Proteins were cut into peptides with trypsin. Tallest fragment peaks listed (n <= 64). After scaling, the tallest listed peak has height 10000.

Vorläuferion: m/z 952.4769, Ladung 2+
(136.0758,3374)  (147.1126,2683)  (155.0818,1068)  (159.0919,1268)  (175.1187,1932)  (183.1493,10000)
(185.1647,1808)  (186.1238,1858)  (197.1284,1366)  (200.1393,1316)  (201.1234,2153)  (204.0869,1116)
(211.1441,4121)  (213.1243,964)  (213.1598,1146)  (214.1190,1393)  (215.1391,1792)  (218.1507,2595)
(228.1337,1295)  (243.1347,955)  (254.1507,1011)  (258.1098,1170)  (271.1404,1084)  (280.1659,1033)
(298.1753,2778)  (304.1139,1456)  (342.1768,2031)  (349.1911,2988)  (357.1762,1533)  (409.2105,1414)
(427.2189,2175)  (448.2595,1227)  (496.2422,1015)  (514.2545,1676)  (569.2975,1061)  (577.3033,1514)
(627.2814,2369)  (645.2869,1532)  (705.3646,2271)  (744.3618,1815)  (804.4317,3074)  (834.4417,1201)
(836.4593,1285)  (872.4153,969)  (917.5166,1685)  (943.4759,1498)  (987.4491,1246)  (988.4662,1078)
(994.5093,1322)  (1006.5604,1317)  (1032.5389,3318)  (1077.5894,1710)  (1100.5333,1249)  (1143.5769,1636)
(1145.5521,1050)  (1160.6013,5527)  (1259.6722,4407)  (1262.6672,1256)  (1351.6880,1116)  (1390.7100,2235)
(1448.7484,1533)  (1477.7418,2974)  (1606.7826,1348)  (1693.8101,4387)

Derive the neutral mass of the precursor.
1902.939 Da, which is the difference m/z − 1.00728 multiplied by 2.

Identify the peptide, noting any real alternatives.
PISESMVQDIVQEVMAK, probability 0.99

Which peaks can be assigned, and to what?
- 147.11: y1
- 218.15: y2
- 349.19: y3
- 448.26: y4
- 577.30: y5
- 705.36: y6
- 804.43: y7
- 917.52: y8
- 1032.54: y9
- 1160.60: y10
- 1259.67: y11
- 1390.71: y12
- 1477.74: y13
- 1606.78: y14
- 1693.81: y15
- 211.14: b2
- 298.18: b3
- 427.22: b4
- 514.25: b5
- 645.29: b6
- 744.36: b7
- 872.42: b8
- 987.45: b9
- 1100.53: b10
- 200.14: y2-H2O
- 201.12: y2-NH3
- 1143.58: y10-NH3
- 280.17: b3-H2O
- 409.21: b4-H2O
- 496.24: b5-H2O
- 627.28: b6-H2O
- 183.15: a2
- 943.48: parent-H2O 2+
- 185.16: int. IV-CO
- 213.16: int. IV
- 228.13: int. VQ
- 258.11: int. QE
- 304.11: int. SES
- 357.18: int. QDI
Looks chimeric with: NVGAILEEAGLTFDNVIK [z=2] - b2 214.12, b3 271.14, b4 342.18, y9 1006.56, y10 1077.59